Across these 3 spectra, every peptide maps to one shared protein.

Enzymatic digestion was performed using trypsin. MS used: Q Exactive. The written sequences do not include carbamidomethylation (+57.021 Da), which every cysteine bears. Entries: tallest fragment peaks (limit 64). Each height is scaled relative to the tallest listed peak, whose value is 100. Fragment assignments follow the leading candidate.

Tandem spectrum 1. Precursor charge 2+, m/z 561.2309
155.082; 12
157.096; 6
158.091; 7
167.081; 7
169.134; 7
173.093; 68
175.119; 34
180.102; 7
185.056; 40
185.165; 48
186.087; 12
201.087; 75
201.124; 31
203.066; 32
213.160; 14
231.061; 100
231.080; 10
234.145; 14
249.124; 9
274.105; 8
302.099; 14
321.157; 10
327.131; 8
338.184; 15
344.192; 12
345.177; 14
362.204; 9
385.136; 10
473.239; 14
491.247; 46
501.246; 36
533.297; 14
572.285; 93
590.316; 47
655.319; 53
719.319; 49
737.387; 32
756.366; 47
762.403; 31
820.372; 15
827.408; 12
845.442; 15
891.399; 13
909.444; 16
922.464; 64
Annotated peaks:
mz,ion
175.119,y1 +R
338.184,y2 +Y
501.246,y3 +Y
572.285,y4 +A
719.319,y5 +M(ox)
820.372,y6 +T
891.399,y7 +A
231.061,b2 +DD
302.099,b3 +A
158.091,y1-NH3
321.157,y2-NH3
655.319,y5-CH4SO
756.366,y6-CH4SO
827.408,y7-CH4SO
385.136,b4-H2O
203.066,a2
274.105,a3
Possible peptides:
1) DDATM(ox)AYYR (confidence 99%)
Further peaks fit a co-eluting peptide: AEANFVEQSK, 2+, precursor 561.78. Ions: b2 201.087, y2 234.145, y3 362.204, y4 491.247, y5 590.316, y6 737.387, y8 922.464

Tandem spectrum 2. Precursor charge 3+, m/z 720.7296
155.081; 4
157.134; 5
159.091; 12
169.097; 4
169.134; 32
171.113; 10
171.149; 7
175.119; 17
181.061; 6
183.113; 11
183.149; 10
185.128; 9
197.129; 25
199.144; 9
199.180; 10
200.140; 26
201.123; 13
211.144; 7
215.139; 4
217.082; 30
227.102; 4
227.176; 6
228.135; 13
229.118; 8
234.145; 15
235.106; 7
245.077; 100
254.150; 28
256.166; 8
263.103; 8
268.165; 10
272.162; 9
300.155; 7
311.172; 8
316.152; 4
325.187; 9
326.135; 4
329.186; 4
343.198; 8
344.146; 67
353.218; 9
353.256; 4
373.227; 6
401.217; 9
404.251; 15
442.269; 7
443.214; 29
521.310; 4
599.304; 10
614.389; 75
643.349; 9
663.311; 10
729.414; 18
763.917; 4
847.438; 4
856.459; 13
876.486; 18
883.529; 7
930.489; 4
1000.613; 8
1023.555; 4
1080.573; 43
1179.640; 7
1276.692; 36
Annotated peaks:
mz,ion
234.145,y2 +SK
404.251,y4 +GL
614.389,y6 +PL
729.414,y7 +D
876.486,y8 +F
1023.555,y9 +F
1179.640,y11 +VG
1276.692,y12 +P
245.077,b2 +DE
344.146,b3 +V
443.214,b4 +V
599.304,b6 +VG
326.135,b3-H2O
217.082,a2
316.152,a3
169.097,int. AP
169.134,int. PV-CO
171.113,int. GI
171.149,int. VV-CO
183.113,int. LS-H2O
183.149,int. PL-CO
197.129,int. PV
199.144,int. VV
201.123,int. LS
211.144,int. PL
215.139,int. IT
229.118,int. EV
235.106,int. FD-CO
254.150,int. PVG
256.166,int. VVG
263.103,int. FD
268.165,int. APV
272.162,int. GIT
325.187,int. APVG
343.198,int. GITA
401.217,int. PVGF
663.311,int. PVGFFD
Possible peptides:
1) DEVVVGITAPVGFFDPLGLSK (confidence 90%)

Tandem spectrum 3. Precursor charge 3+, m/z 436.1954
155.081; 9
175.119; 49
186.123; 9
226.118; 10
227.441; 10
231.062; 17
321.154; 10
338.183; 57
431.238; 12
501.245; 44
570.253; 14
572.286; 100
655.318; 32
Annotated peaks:
mz,ion
175.119,y1 +R
338.183,y2 +Y
501.245,y3 +Y
572.286,y4 +A
186.123,b2 +GK
321.154,y2-NH3
655.318,y5-CH4SO
570.253,b6-H2O
231.062,int. DD
Possible peptides:
1) GKDDATM(ox)AYYR (confidence 99%)

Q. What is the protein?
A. Pt17531-like protein (FCP3, B8CEQ3, Thalassiosira pseudonana).

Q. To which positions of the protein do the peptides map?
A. DEVVVGITAPVGFFDPLGLSK (34-54), GKDDATMAYYR (55-65), DDATMAYYR (57-65).

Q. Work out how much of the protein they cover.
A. Covered: 32 of 196 residues = 16%.